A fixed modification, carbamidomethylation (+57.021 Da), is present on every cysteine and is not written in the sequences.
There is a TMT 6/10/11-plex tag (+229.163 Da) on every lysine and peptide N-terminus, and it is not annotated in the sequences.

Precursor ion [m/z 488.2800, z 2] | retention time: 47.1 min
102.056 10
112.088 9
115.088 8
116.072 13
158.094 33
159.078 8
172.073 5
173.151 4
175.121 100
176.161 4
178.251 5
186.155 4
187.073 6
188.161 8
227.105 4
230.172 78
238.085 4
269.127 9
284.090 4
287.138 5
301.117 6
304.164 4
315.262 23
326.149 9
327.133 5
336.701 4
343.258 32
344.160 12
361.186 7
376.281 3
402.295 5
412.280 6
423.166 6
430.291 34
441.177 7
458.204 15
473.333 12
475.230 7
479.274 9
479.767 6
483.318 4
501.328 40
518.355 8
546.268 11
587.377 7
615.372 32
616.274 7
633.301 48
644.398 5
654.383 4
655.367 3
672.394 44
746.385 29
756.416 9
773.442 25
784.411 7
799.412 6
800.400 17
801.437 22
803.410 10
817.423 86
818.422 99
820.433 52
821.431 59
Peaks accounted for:
m/z 102.06: E immonium
m/z 112.09: R-NH3 immonium
m/z 158.09: y1-NH3
m/z 159.08: SA internal
m/z 172.07: NG internal
m/z 175.12: y1
m/z 187.07: GE internal
m/z 230.17: intact tag
m/z 287.14: y2-NH3
m/z 301.12: NGE internal
m/z 304.16: y2
m/z 315.26: a1
m/z 343.26: b1
m/z 344.16: y3-NH3
m/z 361.19: y3
m/z 402.30: a2
m/z 412.28: b2-H2O
m/z 430.29: b2
m/z 458.20: y4-NH3
m/z 473.33: a3
m/z 475.23: y4
m/z 479.27: precursor-H2O(2+)
m/z 479.77: precursor-NH3(2+)
m/z 483.32: b3-H2O
m/z 501.33: b3
m/z 546.27: y5
m/z 587.38: a4
m/z 615.37: b4
m/z 616.27: y6-NH3
m/z 633.30: y6
m/z 644.40: a5
m/z 654.38: b5-H2O
m/z 655.37: b5-NH3
m/z 672.39: b5
m/z 773.44: a6
m/z 784.41: b6-NH3
m/z 801.44: b6
Peptide call: LSANGER, firm
Formula: C37[13C]4H71N12[15N]O14; Calculated monoisotopic mass: 974.5348 Da; Error: +10.9 ppm; Backbone bonds with an ion: 6 of 6; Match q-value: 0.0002; From protein: Nuclease SbcCD subunit D (sbcD, B8FW37); Position in protein: 70-76; Neutral mass: 974.545 Da; Order not shown by the fragments: none

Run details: Source organism: Desulfitobacterium hafniense DCB-2. Recorded for this sample: strain: DCB-2; material: cells; extract: OFF-Gel peptide fraction; fraction: 07. Proteolysis was carried out with trypsin. Mass spectrometer: Orbitrap Fusion Lumos. Fragmentation method: HCD.